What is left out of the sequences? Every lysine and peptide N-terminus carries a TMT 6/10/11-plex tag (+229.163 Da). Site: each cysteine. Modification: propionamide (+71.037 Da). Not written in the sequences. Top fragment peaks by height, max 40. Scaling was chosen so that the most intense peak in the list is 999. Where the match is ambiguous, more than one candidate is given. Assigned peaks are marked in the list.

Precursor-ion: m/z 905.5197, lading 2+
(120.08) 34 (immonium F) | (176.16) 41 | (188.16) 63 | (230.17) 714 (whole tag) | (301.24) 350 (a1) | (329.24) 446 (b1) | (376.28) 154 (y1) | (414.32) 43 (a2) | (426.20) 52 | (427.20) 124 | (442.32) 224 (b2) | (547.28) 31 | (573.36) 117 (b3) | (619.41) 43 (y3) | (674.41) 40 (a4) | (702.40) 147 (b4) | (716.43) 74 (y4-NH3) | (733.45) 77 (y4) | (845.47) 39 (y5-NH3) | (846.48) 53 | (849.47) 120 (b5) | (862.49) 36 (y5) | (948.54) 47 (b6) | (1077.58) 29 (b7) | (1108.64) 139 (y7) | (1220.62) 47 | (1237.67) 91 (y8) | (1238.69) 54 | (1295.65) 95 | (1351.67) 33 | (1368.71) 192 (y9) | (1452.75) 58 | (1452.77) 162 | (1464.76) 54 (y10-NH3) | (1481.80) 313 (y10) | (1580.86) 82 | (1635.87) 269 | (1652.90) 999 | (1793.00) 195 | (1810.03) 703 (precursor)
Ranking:
  VLMEFVENSRK | almost certain, 99%
Calculated mass: 1809.0224 Da
Mass error: +1.3 ppm
Bonds covered: 9 of 10
Stretches of unproven order: S9-R10

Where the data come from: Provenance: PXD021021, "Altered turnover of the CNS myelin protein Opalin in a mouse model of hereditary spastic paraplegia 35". Sample species: Mus musculus. Experimental condition: material: brain myelin; mixed conditions: wild type and FA2H knockout at 6, 13 and 17 months. Protease: trypsin. The data come from LTQ Orbitrap Velos. Fragments with a clear isotope pattern were recalculated as singly charged ions.